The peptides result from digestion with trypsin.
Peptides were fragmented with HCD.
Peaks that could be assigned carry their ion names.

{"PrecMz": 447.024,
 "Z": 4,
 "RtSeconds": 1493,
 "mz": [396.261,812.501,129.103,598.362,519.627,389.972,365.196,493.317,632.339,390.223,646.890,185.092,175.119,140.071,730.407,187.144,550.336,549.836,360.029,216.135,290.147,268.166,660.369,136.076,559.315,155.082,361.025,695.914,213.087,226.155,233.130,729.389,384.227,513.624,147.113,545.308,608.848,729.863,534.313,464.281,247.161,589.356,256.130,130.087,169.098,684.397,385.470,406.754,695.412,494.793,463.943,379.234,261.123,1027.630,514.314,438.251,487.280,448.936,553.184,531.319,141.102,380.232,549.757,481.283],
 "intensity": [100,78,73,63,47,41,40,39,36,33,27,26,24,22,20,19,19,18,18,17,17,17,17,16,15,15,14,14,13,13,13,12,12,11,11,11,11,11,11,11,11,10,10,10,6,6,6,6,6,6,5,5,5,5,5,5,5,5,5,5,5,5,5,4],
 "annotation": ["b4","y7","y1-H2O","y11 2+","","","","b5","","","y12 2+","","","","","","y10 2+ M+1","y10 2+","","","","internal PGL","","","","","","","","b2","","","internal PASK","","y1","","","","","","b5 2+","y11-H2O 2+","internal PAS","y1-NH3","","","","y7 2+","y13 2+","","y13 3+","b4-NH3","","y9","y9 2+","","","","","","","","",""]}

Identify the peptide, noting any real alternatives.
1) KPGLPPPASKPLRPTTK: secure, 99%